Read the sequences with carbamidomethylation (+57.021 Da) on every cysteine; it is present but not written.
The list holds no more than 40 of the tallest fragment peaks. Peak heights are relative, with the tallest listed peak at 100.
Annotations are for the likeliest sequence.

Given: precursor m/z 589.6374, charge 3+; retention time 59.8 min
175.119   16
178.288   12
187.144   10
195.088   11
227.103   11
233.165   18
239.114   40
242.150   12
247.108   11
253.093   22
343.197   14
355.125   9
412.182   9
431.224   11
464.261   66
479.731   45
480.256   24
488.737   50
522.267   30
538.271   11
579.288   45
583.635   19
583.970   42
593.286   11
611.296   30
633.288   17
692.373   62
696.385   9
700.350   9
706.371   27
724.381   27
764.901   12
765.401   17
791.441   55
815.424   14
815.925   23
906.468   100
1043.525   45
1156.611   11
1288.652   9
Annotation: 175.119 is y1; 239.114 is b2; 242.150 is internal IQ; 253.093 is internal HD; 343.197 is internal TIQ; 431.224 is b7²⁺; 464.261 is y4; 479.731 is b8-H2O²⁺; 480.256 is b4; 488.737 is b8²⁺; 522.267 is y9²⁺; 538.271 is b9²⁺; 579.288 is y5; 583.635 is precursor-H2O³⁺; 593.286 is b5-H2O; 611.296 is b5; 692.373 is y6; 696.385 is a6; 706.371 is b6-H2O; 724.381 is b6; 764.901 is y13²⁺; 765.401 is y13²⁺ isotope; 791.441 is y7; 815.424 is y14²⁺; 815.925 is y14²⁺ isotope; 906.468 is y8; 1043.525 is y9; 1156.611 is y10
Best candidate: HTIQMLHDVLDAFAR (confidence 99%)
Share of listed intensity explained: 84% | Backbone bonds with an ion: 11 of 14 | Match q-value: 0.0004 | Source protein: Phosphate-specific transport system accessory protein PhoU (phoU, P0A9K7) | Order not shown by the fragments: I3-Q4, A12-A14

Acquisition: Sample source (organism): Escherichia coli. Recorded for this sample: run type: fraction series; strain: K12; material: affinity pull-down eluate from cell lysate; genotype: SPA-tagged yacL; treatment: anti-FLAG pull-down, bait YacL; extract: sulfo-SDA crosslinked tryptic peptides, peptide size exclusion fraction; fraction: SEC fraction 09. Digestion of the proteins employed trypsin. Spectra were acquired on Orbitrap Fusion Lumos.